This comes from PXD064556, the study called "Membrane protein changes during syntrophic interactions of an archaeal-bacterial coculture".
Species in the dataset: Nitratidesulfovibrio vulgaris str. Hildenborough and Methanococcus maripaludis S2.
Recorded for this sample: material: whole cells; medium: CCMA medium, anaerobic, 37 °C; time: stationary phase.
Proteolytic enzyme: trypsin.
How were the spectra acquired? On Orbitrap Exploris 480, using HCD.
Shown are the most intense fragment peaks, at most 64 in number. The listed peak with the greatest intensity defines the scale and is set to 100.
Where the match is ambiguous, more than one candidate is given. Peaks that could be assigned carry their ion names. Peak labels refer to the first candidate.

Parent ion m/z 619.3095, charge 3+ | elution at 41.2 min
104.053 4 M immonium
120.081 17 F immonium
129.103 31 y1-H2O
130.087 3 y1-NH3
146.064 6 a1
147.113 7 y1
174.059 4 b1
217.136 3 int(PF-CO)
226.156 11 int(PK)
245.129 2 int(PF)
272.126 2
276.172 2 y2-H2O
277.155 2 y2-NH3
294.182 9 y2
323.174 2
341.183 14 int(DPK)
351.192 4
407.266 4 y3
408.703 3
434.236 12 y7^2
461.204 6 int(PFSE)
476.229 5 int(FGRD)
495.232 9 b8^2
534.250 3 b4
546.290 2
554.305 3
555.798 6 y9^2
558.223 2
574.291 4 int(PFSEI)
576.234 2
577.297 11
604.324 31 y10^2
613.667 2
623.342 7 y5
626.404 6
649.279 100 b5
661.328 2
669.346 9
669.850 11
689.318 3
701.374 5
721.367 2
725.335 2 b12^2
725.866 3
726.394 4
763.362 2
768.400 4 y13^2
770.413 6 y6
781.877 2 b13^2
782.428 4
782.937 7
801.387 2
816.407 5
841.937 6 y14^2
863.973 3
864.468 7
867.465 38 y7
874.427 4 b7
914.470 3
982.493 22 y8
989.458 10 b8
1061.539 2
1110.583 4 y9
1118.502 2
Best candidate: (ac)-MFGRDPKDPFSEIFK [0.99]
PTMs: acetylation on the N-terminus | Chemical formula: C86H126N20O24S | Calculated monoisotopic mass: 1854.8975 Da | Mass error: +5.0 ppm | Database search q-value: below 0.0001 | Species: Methanococcus maripaludis | Precursor neutral mass: 1854.907 Da